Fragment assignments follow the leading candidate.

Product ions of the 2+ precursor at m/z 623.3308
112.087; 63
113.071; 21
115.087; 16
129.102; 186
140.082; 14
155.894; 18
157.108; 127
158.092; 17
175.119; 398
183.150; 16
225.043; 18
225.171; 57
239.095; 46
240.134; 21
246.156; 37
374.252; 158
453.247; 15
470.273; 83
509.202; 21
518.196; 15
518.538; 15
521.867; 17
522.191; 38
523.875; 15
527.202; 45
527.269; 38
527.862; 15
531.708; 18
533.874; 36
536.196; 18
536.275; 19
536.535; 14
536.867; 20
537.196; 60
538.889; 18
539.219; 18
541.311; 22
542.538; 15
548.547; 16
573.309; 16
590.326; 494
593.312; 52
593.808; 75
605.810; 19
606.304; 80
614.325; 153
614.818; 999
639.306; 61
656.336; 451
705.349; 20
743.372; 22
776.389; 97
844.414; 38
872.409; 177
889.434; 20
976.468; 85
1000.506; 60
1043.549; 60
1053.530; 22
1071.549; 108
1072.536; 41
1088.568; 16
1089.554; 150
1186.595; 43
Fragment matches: 112.087 is imm R-NH3 | 157.108 is y1-H2O | 158.092 is y1-NH3 | 175.119 is y1 | 246.156 is y2 | 374.252 is y3 | 453.247 is b4-NH3 | 470.273 is b4 | 527.269 is b10-H2O++ | 536.275 is b10++ | 541.311 is b5 | 590.326 is y5 | 614.325 is precursor-H2O++ | 614.818 is precursor-NH3++ | 639.306 is b6-NH3 | 656.336 is b6 | 705.349 is y6 | 743.372 is b7 | 776.389 is y7 | 844.414 is a8 | 872.409 is b8 | 976.468 is y9 | 1000.506 is b9 | 1043.549 is a10 | 1053.530 is b10-H2O | 1071.549 is b10 | 1072.536 is y10-NH3 | 1089.554 is y10
Candidate sequences: {"RLAEADSEKAR": "confident, 99%"}
PTMs: none | Theoretical neutral mass: 1244.6473 Da | Precursor mass error: -0.2 ppm | Intensity explained: 78% | Bonds covered: 9 of 10 | Species: Homo sapiens | Observed mass: 1244.647 Da

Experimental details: Organism(s): Homo sapiens. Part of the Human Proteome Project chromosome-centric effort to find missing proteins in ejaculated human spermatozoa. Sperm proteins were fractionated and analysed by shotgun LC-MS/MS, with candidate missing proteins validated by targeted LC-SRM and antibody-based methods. Sample details: material: ejaculated spermatozoa. Digestion was done with trypsin. The fragmentation method was HCD.